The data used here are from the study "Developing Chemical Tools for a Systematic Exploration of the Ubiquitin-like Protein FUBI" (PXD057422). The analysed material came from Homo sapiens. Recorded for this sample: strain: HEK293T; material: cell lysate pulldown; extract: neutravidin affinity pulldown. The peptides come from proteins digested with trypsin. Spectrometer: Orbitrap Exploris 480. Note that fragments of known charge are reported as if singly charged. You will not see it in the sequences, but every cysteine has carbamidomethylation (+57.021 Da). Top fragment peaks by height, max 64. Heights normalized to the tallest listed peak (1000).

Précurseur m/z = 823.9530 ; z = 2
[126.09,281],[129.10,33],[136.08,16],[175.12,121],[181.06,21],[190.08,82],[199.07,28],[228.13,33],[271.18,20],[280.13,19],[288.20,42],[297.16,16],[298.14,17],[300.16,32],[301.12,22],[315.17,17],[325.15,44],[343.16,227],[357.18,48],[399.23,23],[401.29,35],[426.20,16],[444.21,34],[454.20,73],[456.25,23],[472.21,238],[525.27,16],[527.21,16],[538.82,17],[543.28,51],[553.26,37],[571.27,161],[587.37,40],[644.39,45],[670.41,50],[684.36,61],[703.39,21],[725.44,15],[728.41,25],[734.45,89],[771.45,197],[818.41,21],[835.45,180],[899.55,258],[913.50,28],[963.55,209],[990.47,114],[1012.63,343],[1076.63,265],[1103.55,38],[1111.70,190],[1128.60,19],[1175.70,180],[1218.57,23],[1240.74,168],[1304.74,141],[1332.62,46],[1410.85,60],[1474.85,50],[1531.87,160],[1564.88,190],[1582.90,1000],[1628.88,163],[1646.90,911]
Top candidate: [Carbamyl]-NGKEVLKTM[Oxidation]WLLR
Conf.: tentative
Next best: NGK[Carbamyl]EVLKTM[Oxidation]WLLR - speculative
Same sequence; the site is what is uncertain.
Measured neutral mass: 1645.891 Da
Ions assigned, taking the likeliest candidate:
175.12,y1
288.20,y2
401.29,y3
587.37,y4
835.45,y6
963.55,y7
1076.63,y8
538.82,y8(2+)
1175.70,y9
1304.74,y10
271.18,y2-17
670.41,y5-64
771.45,y6-64
899.55,y7-64
1012.63,y8-64
1111.70,y9-64
1240.74,y10-64
297.16,internal GKE-18
315.17,internal GKE